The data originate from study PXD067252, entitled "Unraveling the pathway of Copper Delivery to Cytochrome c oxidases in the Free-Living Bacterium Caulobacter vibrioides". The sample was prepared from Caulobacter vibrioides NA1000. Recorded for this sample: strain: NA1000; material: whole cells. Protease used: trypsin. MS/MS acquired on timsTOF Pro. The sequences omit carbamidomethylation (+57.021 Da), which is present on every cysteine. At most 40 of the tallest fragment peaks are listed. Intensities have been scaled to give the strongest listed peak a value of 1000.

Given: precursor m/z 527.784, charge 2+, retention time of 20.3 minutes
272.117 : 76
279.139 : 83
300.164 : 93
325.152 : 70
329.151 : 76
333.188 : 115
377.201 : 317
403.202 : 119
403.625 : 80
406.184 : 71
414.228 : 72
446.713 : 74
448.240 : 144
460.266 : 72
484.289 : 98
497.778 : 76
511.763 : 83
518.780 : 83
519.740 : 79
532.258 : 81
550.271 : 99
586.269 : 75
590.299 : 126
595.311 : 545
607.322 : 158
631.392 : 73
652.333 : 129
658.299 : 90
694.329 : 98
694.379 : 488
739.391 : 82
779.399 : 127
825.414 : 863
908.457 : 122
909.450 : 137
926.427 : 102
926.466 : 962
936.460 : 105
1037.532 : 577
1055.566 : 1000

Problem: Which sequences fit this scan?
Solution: KTMVFATEK, probability 99%

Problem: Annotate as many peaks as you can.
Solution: 377.20 y_3 | 448.24 y_4 | 460.27 b_4 | 518.78 parent-18^2 | 590.30 b_5-17 | 595.31 y_5 | 607.32 b_5 | 694.38 y_6 | 779.40 b_7 | 825.41 y_7 | 908.46 b_8 | 909.45 y_8-17 | 926.47 y_8

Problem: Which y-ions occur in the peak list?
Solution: y3, y4, y5, y6, y7 and y8.

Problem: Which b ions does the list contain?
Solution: b4, b5, b7 and b8.